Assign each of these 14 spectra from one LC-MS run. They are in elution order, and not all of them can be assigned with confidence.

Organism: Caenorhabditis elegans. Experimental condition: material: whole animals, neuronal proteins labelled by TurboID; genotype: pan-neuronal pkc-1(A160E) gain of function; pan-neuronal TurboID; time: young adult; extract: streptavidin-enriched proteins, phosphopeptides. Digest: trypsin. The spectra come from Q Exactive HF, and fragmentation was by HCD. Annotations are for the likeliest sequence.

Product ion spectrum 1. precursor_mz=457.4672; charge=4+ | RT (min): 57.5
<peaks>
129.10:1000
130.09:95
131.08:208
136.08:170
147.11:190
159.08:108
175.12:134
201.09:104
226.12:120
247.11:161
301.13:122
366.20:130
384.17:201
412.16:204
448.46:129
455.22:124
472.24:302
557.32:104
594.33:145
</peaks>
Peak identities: none made
Leading candidate: unknown

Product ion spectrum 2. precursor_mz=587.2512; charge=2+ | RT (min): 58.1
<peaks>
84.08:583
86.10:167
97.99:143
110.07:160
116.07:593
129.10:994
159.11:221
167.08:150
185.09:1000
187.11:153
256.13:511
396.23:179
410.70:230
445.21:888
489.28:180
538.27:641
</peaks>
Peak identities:
y(1)	116.07
y(7)^2	410.70
b(2)	187.11
y(2)-H3PO4	185.09
y(8)-H3PO4^2	445.21
b(3)-H3PO4	256.13
a(2)	159.11
p-H3PO4^2	538.27
imm K-NH3	84.08
Leading candidate: SVS(ph)PPKSKS(ph)P
Assignment confidence: toss-up
Alternatives: SVS(ph)PPKS(ph)KSP (long shot)
Localization is not certain.

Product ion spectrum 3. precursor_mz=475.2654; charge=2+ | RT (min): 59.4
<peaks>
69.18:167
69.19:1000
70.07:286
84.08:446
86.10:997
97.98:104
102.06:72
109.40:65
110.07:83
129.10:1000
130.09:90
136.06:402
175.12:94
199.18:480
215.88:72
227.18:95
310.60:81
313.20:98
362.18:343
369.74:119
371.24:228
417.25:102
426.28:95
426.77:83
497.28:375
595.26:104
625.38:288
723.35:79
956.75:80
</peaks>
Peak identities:
y(1)	175.12
y(3)	371.24
y(5)	595.26
y(6)	723.35
y(6)^2	362.18
b(2)	227.18
y(5)-H3PO4	497.28
y(6)-H3PO4	625.38
y(6)-H3PO4^2	313.20
y(7)-H3PO4^2	369.74
a(2)	199.18
p-H3PO4^2	426.28
imm P	70.07
imm K-NH3	84.08
imm L/I	86.10
Leading candidate: ILKGS(ph)PVR
Assignment confidence: very likely

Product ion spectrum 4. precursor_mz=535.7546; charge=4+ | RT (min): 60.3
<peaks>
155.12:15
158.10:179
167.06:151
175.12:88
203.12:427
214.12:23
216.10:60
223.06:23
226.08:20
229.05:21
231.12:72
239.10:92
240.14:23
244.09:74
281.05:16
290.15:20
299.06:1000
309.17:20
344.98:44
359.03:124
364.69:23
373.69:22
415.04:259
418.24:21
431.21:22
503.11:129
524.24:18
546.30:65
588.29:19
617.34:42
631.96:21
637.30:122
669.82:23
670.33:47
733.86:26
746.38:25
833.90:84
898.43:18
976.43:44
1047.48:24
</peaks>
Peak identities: none made
Leading candidate: unidentified

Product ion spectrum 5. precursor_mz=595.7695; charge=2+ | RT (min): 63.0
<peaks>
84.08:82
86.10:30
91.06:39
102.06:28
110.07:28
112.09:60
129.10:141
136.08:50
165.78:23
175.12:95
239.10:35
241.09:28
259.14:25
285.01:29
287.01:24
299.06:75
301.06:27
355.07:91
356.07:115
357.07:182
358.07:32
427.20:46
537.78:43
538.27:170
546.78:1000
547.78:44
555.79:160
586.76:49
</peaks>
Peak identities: none made
Leading candidate: no confident match

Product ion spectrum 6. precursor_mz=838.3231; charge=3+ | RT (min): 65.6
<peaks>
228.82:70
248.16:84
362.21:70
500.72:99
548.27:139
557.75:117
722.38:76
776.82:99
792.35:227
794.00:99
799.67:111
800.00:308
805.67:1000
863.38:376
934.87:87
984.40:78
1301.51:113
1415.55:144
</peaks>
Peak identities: none made
Leading candidate: no peptide assigned

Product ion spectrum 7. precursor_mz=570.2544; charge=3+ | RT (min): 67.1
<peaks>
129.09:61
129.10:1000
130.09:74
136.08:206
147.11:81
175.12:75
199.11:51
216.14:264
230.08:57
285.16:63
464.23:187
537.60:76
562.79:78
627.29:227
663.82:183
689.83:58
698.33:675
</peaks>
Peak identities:
y(1)	175.12
y(4)	464.23
y(5)	627.29
y(11)^2	562.79
y(13)^2	663.82
b(2)	216.14
y(14)-H3PO4^2	698.33
b(2)-NH3	199.11
b(3)-H3PO4	285.16
p-H3PO4^3	537.60
imm Y	136.08
Leading candidate: SKS(ph)SDRGGGGIYGTMR
Assignment confidence: very likely

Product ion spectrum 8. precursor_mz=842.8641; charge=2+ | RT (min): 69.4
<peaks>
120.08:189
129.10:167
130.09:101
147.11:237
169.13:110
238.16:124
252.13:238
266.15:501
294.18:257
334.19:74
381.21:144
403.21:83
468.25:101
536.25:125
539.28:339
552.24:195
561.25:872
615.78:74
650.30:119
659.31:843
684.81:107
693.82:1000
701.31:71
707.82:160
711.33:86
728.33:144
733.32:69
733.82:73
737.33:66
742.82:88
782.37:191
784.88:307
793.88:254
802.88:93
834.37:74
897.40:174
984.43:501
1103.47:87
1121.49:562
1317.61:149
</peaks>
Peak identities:
y(1)	147.11
y(2)	294.18
y(3)	381.21
y(4)	468.25
y(5)	539.28
y(7)	711.33
y(8)	782.37
y(9)	897.40
y(10)	984.43
y(11)	1121.49
y(11)^2	561.25
y(13)	1317.61
y(13)^2	659.31
b(6)	701.31
y(1)-H2O	129.10
y(1)-NH3	130.09
y(11)-H2O^2	552.24
y(13)-H2O^2	650.30
y(14)-H3PO4^2	693.82
y(15)-H3PO4^2	737.33
p-H3PO4^2	793.88
int. PVH	334.19
int. PVHSD	536.25
imm F	120.08
Leading candidate: ISS(ph)PVHSDAGDASSFK
Assignment confidence: near certain

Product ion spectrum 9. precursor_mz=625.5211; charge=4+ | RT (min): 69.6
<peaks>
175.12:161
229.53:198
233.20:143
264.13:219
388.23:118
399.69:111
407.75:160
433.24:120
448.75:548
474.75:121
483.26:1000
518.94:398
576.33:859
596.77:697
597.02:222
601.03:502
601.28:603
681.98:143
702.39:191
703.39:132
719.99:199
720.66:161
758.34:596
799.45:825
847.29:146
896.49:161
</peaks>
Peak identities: none made
Leading candidate: no confident match

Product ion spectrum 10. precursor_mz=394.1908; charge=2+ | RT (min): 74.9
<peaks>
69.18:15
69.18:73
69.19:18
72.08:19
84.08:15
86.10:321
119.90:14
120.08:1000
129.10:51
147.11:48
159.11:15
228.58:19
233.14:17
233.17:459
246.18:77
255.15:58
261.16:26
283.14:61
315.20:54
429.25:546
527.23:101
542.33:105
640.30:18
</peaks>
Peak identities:
y(1)	147.11
y(2)	246.18
y(5)	527.23
b(2)	261.16
y(1)-H2O	129.10
y(3)-H3PO4	315.20
y(5)-H3PO4	429.25
y(6)-H3PO4	542.33
a(2)	233.17
imm V	72.08
imm K-NH3	84.08
imm L/I	86.10
imm F	120.08
Leading candidate: FLGGS(ph)VK
Assignment confidence: very likely

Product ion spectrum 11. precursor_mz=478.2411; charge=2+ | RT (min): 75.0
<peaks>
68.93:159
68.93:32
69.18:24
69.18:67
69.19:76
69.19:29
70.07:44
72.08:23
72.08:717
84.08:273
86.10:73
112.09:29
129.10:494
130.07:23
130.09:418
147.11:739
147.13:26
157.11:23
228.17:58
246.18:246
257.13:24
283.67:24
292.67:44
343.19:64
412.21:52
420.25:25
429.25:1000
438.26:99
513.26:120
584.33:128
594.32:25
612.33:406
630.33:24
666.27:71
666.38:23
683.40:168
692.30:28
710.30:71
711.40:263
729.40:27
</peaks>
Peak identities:
y(1)	147.11
y(2)	246.18
b(2)	343.19
b(5)	710.30
y(1)-H2O	129.10
y(1)-NH3	130.09
y(2)-H2O	228.17
b(3)-H3PO4	412.21
b(4)-H3PO4	513.26
b(4)-H3PO4^2	257.13
b(5)-H3PO4	612.33
b(5)-H2O	692.30
b(6)-H3PO4	711.40
p-H3PO4^2	429.25
imm V	72.08
imm K-NH3	84.08
imm R-NH3	112.09
Leading candidate: RWS(ph)TVVK
Assignment confidence: likely
Alternatives: RWST(ph)VVK (long shot)
Localization is not certain.

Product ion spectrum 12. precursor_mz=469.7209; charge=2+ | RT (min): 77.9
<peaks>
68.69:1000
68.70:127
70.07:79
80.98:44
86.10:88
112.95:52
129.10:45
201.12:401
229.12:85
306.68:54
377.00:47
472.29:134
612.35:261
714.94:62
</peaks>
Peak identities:
y(4)	472.29
b(2)	229.12
y(6)-H3PO4	612.35
y(6)-H3PO4^2	306.68
a(2)	201.12
imm P	70.07
imm L/I	86.10
Leading candidate: DLAS(ph)PLSR
Assignment confidence: likely

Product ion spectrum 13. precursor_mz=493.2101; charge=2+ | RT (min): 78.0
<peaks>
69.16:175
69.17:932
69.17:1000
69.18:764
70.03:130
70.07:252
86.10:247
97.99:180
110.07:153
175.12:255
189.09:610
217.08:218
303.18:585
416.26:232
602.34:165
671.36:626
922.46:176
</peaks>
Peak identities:
y(1)	175.12
y(2)	303.18
y(3)	416.26
y(4)	602.34
b(2)	217.08
y(5)-H3PO4	671.36
a(2)	189.09
imm L/I	86.10
Leading candidate: SES(ph)WIQR
Assignment confidence: very likely

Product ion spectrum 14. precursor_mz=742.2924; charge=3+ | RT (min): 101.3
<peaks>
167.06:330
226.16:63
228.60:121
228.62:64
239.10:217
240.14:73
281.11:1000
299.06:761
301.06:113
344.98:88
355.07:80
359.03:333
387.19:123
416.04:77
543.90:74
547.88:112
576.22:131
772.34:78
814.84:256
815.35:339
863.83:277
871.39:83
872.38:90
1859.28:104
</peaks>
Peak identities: none made
Leading candidate: no reliable match